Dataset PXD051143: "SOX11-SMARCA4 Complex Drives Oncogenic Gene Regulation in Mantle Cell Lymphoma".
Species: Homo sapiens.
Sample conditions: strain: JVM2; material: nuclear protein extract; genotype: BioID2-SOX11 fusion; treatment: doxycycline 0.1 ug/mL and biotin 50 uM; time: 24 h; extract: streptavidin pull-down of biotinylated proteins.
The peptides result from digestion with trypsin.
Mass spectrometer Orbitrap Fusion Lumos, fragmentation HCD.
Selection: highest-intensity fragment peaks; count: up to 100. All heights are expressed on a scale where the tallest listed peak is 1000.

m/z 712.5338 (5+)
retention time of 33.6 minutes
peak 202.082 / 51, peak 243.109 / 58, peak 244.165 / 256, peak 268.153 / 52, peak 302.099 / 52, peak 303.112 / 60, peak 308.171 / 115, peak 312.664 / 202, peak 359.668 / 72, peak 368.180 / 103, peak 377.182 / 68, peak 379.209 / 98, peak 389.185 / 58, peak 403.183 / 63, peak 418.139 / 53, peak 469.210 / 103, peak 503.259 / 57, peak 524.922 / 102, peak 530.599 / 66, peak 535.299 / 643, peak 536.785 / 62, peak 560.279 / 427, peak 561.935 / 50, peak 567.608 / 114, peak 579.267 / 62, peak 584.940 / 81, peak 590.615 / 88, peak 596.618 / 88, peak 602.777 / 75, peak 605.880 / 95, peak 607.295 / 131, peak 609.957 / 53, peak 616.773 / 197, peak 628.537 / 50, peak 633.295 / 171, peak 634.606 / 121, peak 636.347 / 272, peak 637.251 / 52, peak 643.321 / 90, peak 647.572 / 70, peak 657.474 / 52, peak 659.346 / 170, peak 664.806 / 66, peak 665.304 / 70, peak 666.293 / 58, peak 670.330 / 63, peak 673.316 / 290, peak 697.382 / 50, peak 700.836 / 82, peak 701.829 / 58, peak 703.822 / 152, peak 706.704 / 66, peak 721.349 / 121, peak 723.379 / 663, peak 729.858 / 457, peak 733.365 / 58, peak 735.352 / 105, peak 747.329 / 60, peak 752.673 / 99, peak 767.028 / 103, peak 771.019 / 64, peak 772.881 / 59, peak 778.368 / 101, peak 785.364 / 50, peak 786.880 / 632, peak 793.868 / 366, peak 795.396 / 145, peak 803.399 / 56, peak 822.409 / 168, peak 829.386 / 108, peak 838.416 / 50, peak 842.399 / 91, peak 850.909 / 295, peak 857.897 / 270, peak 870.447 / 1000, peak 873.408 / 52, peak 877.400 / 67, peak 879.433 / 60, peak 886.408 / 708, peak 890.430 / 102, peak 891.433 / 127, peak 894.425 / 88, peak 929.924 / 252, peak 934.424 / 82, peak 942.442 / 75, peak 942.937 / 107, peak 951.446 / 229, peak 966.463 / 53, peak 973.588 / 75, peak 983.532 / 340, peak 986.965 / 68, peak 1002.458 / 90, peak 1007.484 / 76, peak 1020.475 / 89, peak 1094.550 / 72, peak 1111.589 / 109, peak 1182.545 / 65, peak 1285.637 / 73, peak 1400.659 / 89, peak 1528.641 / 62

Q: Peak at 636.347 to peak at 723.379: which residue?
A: Here the gap is 87.032, a match for serine (S) with its residue mass of 87.032.

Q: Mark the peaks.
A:
y2	244.17
y5	535.30
y5^2	268.15
y6	636.35
y7	723.38
y8	870.45
y9	983.53
y10	1111.59
y11	1285.64
y11^2	643.32
y12	1400.66
y12^2	700.84
y14^2	793.87
y15^2	829.39
y16^2	857.90
y17^2	886.41
y18^2	929.92
b3	308.17
b4	379.21
b7	607.30
b8	735.35
b8^2	368.18
b10^2	469.21
b13^2	616.77
b14^2	673.32
b15^2	729.86
b16^2	786.88
b16^3	524.92
b17^2	850.91
b17^3	567.61
b18^2	894.43
b18^3	596.62
b20^2	951.45
b21^2	986.97
y17-H2O^2	877.40
b8-NH3^2	359.67
b9-NH3^2	403.18
b14-NH3^2	664.81
b15-NH3^2	721.35
b16-NH3^2	778.37
b17-NH3^2	842.40
b20-H2O^2	942.44
b20-NH3^2	942.94
SGG internal	202.08
NQ internal	243.11
GED internal	302.10
C[Propionamide]Q internal	303.11
DC[Propionamide]Q internal	418.14
b14-NH3^2 iso1	665.30

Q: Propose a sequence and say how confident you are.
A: LGHAGGNQSDASHLLNQSGGAGEDC[Propionamide]QIFSTPGHPK
Match confidence: fairly high